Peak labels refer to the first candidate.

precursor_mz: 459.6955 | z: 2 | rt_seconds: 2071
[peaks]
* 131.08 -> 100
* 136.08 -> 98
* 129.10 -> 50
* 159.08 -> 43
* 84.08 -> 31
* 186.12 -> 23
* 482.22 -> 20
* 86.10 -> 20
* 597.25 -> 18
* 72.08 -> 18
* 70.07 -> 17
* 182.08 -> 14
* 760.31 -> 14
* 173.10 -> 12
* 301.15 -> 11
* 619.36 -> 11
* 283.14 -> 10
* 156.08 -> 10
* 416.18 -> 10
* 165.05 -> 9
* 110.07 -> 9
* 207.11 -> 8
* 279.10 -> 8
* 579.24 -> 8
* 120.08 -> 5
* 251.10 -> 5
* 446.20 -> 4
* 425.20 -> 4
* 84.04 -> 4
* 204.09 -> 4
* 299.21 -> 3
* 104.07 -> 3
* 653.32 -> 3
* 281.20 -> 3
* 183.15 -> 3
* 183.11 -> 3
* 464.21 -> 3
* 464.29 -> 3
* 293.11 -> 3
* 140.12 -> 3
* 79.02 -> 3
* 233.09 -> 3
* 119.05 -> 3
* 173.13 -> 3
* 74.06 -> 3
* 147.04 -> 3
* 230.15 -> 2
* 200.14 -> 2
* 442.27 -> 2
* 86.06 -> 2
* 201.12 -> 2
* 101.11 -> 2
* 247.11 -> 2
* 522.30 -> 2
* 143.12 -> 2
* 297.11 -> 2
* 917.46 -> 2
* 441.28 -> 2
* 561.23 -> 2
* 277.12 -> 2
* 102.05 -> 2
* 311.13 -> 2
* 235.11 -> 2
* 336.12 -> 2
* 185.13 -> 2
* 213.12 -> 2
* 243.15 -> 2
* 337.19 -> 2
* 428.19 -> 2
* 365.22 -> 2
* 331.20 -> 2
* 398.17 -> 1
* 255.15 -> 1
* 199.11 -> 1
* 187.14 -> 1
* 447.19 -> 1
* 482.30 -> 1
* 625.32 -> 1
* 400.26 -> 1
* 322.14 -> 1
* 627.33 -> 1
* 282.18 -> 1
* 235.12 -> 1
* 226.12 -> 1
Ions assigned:
imm K-NH3	84.08
imm K	101.11
a2	131.08
imm Y	136.08
b2	159.08
y1	182.08
internal GK	186.12
internal AY-CO	207.11
internal AY	235.11
y2-H2O	279.10
y2	297.11
internal DGK	301.15
b3	322.14
internal YDG	336.12
y7(2+)	416.18
y3	425.20
y4-H2O	464.21
y4	482.22
y5-H2O	579.24
y5	597.25
y6	760.31
Putative IDs:
  SAYDGKDY (secure, 99%)
Molecular formula: C40H55N9O16
Calculated monoisotopic mass: 917.3767 Da
Protein: HLA class I histocompatibility antigen, C alpha chain (HLA-C, P10321)
Protein's organism: Homo sapiens
Residues the ladder does not order: none

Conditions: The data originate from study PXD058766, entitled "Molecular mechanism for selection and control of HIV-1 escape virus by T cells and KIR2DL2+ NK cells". The study covers Homo sapiens and Human immunodeficiency virus 1. Recorded for this sample: strain: CD4.221-C*12:02; material: B lymphoblastoid cells; treatment: HIV-1 NL4-3 PolV472A infection; genotype: virus Pol V472A mutant; time: 3 days post infection; extract: HLA class I peptides (W6/32 immunoprecipitation); fraction: even fraction pool. Protease treatment was omitted before the peptides were measured. Instrument used: Q Exactive HF.